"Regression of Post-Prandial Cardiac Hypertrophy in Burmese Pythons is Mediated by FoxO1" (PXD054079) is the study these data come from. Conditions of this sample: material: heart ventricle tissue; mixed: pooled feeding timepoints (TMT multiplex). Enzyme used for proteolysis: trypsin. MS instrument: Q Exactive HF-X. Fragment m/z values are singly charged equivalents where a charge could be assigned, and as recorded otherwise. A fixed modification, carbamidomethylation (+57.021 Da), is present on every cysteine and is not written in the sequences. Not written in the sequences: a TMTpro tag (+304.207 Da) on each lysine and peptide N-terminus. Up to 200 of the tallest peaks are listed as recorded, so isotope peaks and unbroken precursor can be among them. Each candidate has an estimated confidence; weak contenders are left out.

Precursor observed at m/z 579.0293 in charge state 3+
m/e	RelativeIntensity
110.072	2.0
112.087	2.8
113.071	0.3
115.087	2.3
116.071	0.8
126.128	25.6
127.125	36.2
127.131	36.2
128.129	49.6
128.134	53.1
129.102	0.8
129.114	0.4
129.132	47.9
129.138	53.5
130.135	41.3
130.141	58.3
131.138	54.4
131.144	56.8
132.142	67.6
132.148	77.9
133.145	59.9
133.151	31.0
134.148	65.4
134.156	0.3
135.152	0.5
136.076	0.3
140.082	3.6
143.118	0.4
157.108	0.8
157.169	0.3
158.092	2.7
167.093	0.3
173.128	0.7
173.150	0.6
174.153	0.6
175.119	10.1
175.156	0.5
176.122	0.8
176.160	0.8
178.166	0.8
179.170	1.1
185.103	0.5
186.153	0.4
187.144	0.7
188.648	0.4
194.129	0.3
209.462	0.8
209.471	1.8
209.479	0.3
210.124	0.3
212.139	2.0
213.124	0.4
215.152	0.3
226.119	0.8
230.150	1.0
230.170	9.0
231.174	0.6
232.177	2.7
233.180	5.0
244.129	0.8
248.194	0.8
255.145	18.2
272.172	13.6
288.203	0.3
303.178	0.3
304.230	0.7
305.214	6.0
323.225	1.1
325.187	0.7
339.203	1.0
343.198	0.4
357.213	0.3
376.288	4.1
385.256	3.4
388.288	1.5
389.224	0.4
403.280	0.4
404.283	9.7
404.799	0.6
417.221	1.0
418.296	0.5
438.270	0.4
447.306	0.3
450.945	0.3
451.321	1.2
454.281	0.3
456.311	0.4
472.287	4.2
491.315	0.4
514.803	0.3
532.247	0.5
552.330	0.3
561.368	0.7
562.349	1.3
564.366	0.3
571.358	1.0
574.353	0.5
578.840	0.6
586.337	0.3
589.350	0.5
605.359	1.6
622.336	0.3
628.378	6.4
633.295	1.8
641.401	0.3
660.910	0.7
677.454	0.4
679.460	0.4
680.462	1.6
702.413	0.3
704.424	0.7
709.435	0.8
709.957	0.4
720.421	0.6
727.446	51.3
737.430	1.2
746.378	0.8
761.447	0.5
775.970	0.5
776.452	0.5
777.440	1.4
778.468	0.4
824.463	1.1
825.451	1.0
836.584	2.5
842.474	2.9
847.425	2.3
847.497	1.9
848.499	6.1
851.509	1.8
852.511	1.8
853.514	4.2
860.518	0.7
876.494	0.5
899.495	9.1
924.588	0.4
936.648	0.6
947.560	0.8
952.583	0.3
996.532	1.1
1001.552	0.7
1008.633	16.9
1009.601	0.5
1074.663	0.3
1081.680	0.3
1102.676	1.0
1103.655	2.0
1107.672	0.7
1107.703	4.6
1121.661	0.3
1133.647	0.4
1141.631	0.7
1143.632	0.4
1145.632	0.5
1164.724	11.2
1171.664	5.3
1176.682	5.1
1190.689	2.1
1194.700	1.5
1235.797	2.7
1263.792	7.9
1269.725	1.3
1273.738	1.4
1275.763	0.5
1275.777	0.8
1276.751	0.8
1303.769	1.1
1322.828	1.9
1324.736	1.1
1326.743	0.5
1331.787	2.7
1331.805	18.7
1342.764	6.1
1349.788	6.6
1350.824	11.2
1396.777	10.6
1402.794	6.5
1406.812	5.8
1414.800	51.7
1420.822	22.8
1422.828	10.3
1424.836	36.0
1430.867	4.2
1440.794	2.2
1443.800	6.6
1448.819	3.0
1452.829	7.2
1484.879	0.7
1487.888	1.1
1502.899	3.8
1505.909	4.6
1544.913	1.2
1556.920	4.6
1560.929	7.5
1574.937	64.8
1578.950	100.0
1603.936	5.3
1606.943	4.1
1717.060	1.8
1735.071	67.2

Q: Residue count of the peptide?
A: Residue count: 11.

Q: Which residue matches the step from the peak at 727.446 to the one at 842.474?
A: The step is 115.028; aspartate (D) has residue mass 115.027 and matches it.

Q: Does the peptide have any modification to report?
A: No reportable modification.

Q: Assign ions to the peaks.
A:
  175.12 y1 +R
  272.17 y2 +P
  385.26 y3 +I
  472.29 y4 +S
  571.36 y5 +V
  628.38 y6 +G
  727.45 y7 +V
  842.47 y8 +D
  899.50 y9 +G
  1331.81 y10 +K
  404.28 b1 +V
  836.58 b2 +K
  447.31 b3 2+ +G
  1008.63 b4 +D
  1107.70 b5 +V
  1164.72 b6 +G
  1263.79 b7 +V
  1350.82 b8 +S
  157.11 y1-H2O
  158.09 y1-NH3
  255.15 y2-NH3
  454.28 y4-H2O
  709.44 y7-H2O
  824.46 y8-H2O
  825.45 y8-NH3
  574.35 b6-NH3 2+
  376.29 a1
  1235.80 a7
  1322.83 a8
  1735.07 prec
  226.12 GVS-H2O internal
  244.13 GVS internal
  343.20 VGVS internal
  357.21 GVSI internal
  605.36 KGD internal
  704.42 KGDV internal
  112.09 immonium R-NH3
  129.11 immonium R
  305.21 cleaved tag
  126.13 reporter
  127.13 reporter
  127.13 reporter
  128.13 reporter
  128.13 reporter
  129.13 reporter
  129.14 reporter
  130.14 reporter
  130.14 reporter
  131.14 reporter
  131.14 reporter
  132.14 reporter
  132.15 reporter
  133.15 reporter
  133.15 reporter
  134.15 reporter
  134.16 reporter
  135.15 reporter
  176.12 y1 isotope

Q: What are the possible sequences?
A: VKGDVGVSIPR
Assignment confidence: firm

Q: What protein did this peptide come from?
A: LOW QUALITY PROTEIN: neuroblast differentiation-associated protein AHNAK-like (LOC103063636, A0A9F5N5L0), residues 92 to 102.

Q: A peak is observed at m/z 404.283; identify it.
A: m/z 404.283 is identified as b1, representing the first residue (V), charge 1+.